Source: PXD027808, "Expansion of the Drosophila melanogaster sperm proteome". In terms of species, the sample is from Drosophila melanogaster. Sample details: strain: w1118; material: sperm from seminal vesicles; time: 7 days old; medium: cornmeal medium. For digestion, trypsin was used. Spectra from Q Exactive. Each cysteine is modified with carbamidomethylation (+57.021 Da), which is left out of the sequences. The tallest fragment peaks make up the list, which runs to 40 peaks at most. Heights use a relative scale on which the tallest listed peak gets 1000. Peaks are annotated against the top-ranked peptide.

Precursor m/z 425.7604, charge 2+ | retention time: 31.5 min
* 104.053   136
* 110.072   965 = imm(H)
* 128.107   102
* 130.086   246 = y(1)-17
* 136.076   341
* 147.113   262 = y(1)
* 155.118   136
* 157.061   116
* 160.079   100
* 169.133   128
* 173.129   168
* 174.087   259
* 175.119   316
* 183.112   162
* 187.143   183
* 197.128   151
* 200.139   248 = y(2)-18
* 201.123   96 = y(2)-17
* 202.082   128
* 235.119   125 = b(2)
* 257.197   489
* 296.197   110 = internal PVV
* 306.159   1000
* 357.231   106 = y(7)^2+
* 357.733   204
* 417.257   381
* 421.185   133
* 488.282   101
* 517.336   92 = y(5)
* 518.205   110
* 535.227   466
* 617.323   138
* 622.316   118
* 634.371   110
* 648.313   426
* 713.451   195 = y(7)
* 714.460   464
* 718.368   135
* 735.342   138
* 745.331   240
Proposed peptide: HPVVISAK
Estimated confidence: probable, 95%
Mods: none; Calculated mass: 849.5072 Da; Precursor error: -1.2 ppm; Explained intensity: 26%; Bond coverage: 4 of 7; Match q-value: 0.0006; Species: Drosophila melanogaster; Precursor neutral mass: 849.506 Da; Residues the ladder does not order: V4-A7